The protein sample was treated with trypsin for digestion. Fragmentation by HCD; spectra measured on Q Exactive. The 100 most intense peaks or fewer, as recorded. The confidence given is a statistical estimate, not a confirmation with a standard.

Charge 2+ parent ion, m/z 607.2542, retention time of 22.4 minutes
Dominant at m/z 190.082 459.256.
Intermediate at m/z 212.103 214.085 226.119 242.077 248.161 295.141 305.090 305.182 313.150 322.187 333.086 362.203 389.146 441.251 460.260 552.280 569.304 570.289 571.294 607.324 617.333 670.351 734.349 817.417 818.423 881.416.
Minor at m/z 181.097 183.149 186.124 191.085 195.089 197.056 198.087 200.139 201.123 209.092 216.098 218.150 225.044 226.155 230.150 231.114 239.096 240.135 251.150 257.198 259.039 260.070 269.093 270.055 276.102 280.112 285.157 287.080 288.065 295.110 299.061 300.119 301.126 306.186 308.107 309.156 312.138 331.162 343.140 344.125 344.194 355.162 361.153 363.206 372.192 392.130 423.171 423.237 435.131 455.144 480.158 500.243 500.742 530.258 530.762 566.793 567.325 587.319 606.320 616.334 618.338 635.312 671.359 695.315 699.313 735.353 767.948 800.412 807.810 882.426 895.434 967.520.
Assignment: [Carbamidomethyl]-DC[Carbamidomethyl]FM[Oxidation]QPGGTK
ID confidence: 0.80
Next best: D[Carbamidomethyl]C[Carbamidomethyl]FM[Oxidation]QPGGTK, 0.10
Too few site-determining ions to place the modification firmly.
Organism: Homo sapiens
Observed mass: 1212.494 Da
Ion assignments, assuming the first:
y2 +TK: 248.161
y3 +G: 305.182
y4 +G: 362.203
y5 +P: 459.256
y6 +Q: 587.319
y7 +M[Oxidation]: 734.349
y8 +F: 881.416
b2 +[Carbamidomethyl]-DC[Carbamidomethyl]: 333.086
b3 +F: 480.158
y2-H2O: 230.150
y4-H2O: 344.194
y5-H2O: 441.251
y6-H2O: 569.304
y6-NH3: 570.289
y6-H2O++: 285.157
y7-CH4SO: 670.351
y8-CH4SO: 817.417
a2: 305.090
int(GGT-H2O): 198.087
int(PGG): 212.103
int(GGT): 216.098
int(PGGT): 313.150
int(FM[Oxidation]Q): 423.171
int(C[Carbamidomethyl]FM[Oxidation]): 455.144
y3 M+1: 306.186
y4 M+1: 363.206
y5 M+1: 460.260
y6-NH3 M+1: 571.294
y7-CH4SO M+1: 671.359
y7 M+1: 735.353
y8-CH4SO M+1: 818.423
y8 M+1: 882.426